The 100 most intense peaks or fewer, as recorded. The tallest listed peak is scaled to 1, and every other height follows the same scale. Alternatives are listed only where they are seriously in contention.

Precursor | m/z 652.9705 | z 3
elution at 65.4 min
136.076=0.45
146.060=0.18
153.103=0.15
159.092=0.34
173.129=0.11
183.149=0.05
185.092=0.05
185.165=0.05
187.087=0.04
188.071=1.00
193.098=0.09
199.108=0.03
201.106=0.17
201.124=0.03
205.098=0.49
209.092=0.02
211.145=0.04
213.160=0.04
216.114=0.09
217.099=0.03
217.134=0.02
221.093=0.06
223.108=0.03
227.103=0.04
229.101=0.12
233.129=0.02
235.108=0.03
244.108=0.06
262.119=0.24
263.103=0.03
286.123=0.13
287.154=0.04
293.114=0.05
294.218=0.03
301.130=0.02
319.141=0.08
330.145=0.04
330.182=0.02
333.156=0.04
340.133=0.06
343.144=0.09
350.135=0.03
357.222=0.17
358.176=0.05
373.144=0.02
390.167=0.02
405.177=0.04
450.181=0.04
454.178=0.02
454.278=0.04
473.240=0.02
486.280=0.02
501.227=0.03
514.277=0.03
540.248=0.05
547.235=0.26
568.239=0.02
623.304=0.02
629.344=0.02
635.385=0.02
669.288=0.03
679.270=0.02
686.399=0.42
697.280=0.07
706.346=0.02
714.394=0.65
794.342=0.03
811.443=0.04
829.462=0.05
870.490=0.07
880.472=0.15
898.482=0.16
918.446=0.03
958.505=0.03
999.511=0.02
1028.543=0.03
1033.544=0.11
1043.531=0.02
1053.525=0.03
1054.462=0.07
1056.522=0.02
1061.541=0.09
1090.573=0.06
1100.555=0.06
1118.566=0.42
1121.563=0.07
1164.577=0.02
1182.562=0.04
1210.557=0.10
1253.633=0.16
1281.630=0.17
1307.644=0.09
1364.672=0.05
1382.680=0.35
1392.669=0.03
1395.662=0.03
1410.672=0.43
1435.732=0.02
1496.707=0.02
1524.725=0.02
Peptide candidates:
1. SIRPPYPSYGYEPMGGW, 0.99
Formula: C92H125N21O25S
Theoretical neutral mass: 1955.8876 Da
Backbone bonds with an ion: 14 of 16
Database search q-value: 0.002
Protein: Amelogenin, X isoform (AMELX, Q99217)
Residues: 44-60
Species: Homo sapiens
Observed mass: 1955.890 Da
Assigned peaks:
* 136.076 = imm(Y)
* 159.092 = imm(W)
* 173.129 = a2
* 185.092 = int. PS
* 187.087 = y1-18
* 193.098 = int. YG-28
* 199.108 = int. EP-28
* 201.106 = int. PM-28
* 201.124 = b2
* 205.098 = y1
* 209.092 = int. EP-18
* 221.093 = int. YG
* 227.103 = int. EP
* 229.101 = int. PM
* 244.108 = y2-18
* 262.119 = y2
* 286.123 = int. PMG
* 293.114 = int. YE
* 301.130 = y3-18
* 319.141 = y3
* 343.144 = int. PMGG
* 350.135 = int. GYE
* 357.222 = b3
* 358.176 = int. PPY
* 390.167 = int. YEP
* 405.177 = int. PSYG
* 450.181 = y4
* 454.278 = b4
* 514.277 = int. RPPY
* 547.235 = y5
* 568.239 = int. PSYGY
* 686.399 = a6
* 697.280 = int. PSYGYE
* 714.394 = b6
* 811.443 = b7
* 870.490 = a8
* 880.472 = b8-18
* 898.482 = b8
* 1033.544 = a9
* 1043.531 = b9-18
* 1061.541 = b9
* 1090.573 = a10
* 1100.555 = b10-18
* 1118.566 = b10
* 1253.633 = a11
* 1281.630 = b11
* 1382.680 = a12
* 1392.669 = b12-18
* 1410.672 = b12

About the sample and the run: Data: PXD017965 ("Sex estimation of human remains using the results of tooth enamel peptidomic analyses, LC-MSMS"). Organism of origin: Homo sapiens. Recorded for this sample: material: tooth enamel (archaeological remains). These peptides were analyzed without prior protease digestion. Mass spectrometer used: Q Exactive.